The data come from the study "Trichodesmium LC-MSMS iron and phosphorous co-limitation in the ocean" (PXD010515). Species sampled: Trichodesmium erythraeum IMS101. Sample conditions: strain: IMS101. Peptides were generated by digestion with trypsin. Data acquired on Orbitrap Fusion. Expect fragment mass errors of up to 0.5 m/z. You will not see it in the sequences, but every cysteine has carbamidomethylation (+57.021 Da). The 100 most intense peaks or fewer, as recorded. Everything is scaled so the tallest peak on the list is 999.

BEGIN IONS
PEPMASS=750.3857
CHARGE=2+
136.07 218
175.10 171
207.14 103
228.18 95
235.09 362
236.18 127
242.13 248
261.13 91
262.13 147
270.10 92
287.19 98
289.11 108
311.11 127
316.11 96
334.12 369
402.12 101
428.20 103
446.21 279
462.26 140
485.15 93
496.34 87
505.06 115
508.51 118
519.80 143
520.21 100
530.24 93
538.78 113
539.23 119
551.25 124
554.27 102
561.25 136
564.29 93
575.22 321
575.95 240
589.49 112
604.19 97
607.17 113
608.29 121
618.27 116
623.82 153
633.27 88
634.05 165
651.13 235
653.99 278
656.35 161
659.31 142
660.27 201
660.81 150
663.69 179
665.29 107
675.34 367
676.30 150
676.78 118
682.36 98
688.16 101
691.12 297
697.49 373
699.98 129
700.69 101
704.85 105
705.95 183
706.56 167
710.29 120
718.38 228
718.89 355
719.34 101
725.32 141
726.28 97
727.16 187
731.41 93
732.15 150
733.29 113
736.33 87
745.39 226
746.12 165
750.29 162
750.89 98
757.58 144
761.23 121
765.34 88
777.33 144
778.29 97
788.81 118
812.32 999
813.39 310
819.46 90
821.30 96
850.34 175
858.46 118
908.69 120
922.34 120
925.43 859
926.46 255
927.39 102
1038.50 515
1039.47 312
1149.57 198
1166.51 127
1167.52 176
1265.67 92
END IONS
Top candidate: M(+15.99)SVQLLHNDALSR (confidence 99%)
Modified residues: oxidation on M1; Theoretical neutral mass: 1498.7562 Da; Mass error: +0.4 ppm; Share of listed intensity explained: 37%; Bond coverage: 11 of 12; Protein's organism: Trichodesmium erythraeum; Precursor neutral mass: 1498.757 Da
Annotation: y1 = 175.10; b2 = 235.09; y2 = 262.13; b3-H2O = 316.11; b3 = 334.12; y4-H2O = 428.20; y4 = 446.21; b4 = 462.26; y5 = 561.25; b5 = 575.22; y11++ = 633.27; y6 = 675.34; y6 iso1 = 676.30; y12++ = 676.78; y7 = 812.32; y7 iso1 = 813.39; y8 = 925.43; y8 iso1 = 926.46; y9 = 1038.50; y9 iso1 = 1039.47; y10-NH3 = 1149.57; y10 = 1166.51; y11 = 1265.67